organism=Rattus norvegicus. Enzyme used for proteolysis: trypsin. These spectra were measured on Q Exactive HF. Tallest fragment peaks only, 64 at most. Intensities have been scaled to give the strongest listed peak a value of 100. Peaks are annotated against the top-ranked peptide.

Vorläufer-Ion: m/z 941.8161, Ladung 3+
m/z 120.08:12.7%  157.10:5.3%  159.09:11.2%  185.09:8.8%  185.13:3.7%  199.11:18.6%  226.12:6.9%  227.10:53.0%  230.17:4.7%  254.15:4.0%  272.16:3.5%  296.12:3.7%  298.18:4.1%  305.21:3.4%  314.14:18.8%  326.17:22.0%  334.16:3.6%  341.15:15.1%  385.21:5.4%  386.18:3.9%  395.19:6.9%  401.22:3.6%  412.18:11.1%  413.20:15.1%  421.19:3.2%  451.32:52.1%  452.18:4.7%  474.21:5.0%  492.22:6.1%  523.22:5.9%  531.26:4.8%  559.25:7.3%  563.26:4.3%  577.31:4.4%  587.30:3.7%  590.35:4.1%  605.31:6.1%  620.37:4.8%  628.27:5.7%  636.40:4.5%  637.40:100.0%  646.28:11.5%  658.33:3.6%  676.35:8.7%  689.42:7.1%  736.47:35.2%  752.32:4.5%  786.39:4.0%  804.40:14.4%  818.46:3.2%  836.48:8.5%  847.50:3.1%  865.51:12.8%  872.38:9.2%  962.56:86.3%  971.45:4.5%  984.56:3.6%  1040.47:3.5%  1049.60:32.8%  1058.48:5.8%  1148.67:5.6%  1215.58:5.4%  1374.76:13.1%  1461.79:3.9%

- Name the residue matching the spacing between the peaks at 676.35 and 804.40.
  Gap 128.05: glutamine (Q), residue mass 128.06.

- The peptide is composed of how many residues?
  Residues: 22.

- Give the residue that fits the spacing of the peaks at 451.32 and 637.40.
  gap=186.08; residue=tryptophan (W); residue mass=186.08

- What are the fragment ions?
  imm F = 120.08 | internal-SP-CO = 157.10 | imm W = 159.09 | internal-SP = 185.09 | b_2 = 185.13 | internal-PE-CO = 199.11 | internal-QP = 226.12 | internal-PE = 227.10 | b_3-H2O = 254.15 | b_3 = 272.16 | internal-SPE-H2O = 296.12 | intact tag = 305.21 | internal-SPE = 314.14 | internal-PEV = 326.17 | internal-FW = 334.16 | internal-PQD = 341.15 | internal-WAQ = 386.18 | b_4-H2O = 401.22 | internal-PQDA = 412.18 | internal-SPEV = 413.20 | internal-SFW = 421.19 | y_1 = 451.32 | internal-ASFW = 492.22 | internal-PQDAF = 559.25 | a_5 = 577.31 | b_5-H2O = 587.30 | b_5 = 605.31 | y_2-NH3 = 620.37 | y_2 = 637.40 | internal-PQDAFS = 646.28 | b_6-H2O = 658.33 | b_6 = 676.35 | y_3 = 736.47 | b_7-H2O = 786.39 | b_7 = 804.40 | y_4-H2O = 847.50 | y_4 = 865.51 | y_5 = 962.56 | y_6 = 1049.60 | y_7 = 1148.67 | b_11 = 1215.58 | y_9 = 1374.76 | y_10 = 1461.79

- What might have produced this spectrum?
  - LASFWAQPQDAFSPEVSPEVWK(tmtpro) - high, 99%

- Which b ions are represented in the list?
  b2, b3, b5, b6, b7 and b11.

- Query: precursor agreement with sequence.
  A theoretical m/z of 941.8153 puts the error at +0.9 ppm.

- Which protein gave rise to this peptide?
  Acylglycerol kinase, mitochondrial (Agk, D3Z9L0), residues 351 to 372.